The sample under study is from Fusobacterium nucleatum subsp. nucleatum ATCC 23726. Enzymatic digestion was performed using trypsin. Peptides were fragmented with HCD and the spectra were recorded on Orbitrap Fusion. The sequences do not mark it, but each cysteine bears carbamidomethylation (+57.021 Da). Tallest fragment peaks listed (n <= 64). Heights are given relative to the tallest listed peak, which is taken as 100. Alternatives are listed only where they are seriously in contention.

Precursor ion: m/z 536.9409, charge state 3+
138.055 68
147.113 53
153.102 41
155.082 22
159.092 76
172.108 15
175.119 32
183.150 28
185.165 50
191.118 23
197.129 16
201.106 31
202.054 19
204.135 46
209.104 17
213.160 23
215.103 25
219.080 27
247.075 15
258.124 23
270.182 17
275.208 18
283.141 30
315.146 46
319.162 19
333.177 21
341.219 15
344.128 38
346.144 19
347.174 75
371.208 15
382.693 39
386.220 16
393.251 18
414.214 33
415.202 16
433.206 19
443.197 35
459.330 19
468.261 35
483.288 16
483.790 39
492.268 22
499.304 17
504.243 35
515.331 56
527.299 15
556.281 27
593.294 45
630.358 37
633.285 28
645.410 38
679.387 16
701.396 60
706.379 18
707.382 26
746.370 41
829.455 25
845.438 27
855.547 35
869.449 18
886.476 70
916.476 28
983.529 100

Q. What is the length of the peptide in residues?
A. 15 residues long.

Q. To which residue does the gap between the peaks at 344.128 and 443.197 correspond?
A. Gap 99.069: valine (V), residue mass 99.068.

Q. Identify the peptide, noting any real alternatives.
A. PMDVLHAVLEANDGK (99%)

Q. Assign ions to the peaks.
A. 147.113 y1, 201.106 a2, 204.135 y2, 319.162 y3, 344.128 b3, 346.144 int MDV, 347.174 b6++, 382.693 b7++, 414.214 y8-H2O++, 415.202 a4, 433.206 y4, 443.197 b4, 504.243 y5, 556.281 b5, 633.285 y6, 746.370 y7, 845.438 y8, 916.476 y9